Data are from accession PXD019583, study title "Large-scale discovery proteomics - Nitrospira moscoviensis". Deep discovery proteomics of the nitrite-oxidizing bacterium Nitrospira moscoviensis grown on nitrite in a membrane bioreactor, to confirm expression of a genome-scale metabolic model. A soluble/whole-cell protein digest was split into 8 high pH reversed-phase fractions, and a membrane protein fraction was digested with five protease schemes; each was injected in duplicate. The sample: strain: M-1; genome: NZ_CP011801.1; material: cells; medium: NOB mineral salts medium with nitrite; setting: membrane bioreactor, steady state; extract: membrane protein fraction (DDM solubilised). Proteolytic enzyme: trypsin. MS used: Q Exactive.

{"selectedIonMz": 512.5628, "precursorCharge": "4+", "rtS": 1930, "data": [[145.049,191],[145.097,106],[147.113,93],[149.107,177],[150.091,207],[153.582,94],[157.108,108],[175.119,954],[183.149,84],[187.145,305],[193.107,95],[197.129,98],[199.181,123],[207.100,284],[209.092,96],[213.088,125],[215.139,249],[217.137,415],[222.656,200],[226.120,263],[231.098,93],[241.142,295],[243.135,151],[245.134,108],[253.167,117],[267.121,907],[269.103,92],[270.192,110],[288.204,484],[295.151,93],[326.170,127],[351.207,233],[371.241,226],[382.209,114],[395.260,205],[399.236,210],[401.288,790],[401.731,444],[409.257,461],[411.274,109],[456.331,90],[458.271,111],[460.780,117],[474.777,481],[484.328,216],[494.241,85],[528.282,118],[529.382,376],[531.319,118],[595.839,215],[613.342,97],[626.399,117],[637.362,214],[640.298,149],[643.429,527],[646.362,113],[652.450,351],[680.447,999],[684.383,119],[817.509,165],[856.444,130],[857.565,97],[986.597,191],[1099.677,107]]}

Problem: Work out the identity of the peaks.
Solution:
175.119	y1 +R
288.204	y2 +I
401.288	y3 +L
529.382	y4 +K
643.429	y5 +N
857.565	y7 +TI
986.597	y8 +E
1099.677	y9 +I
215.139	b2 +TI
371.241	b3 +R
484.328	b4 +I
680.447	b6 +PV
817.509	b7 +H
409.257	b7(2+)
474.777	b8(2+) +M
531.319	b9(2+) +I
595.839	b10(2+) +E
646.362	b11(2+) +T
157.108	y1-H2O
270.192	y2-H2O
626.399	y5-NH3
197.129	b2-H2O
637.362	b11-H2O(2+)
187.145	a2
456.331	a4
652.450	a6
213.088	internal-ET-H2O
217.137	internal-MI-CO
231.098	internal-ET
243.135	internal-IE
245.134	internal-MI

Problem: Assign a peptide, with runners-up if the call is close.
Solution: TIRIPVHMIETINKLIR
Estimated probability: 99%

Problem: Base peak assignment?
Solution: The m/z 680.447 peak is b6, meaning the first 6 residues (TIRIPV), charge 1+.

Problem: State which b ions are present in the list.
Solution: b2, b3, b4, b6, b7, b8, b9, b10 and b11.

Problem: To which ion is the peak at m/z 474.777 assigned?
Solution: Assignment for m/z 474.777: b8(2+), i.e. the first 8 residues (TIRIPVHM), charge 2+.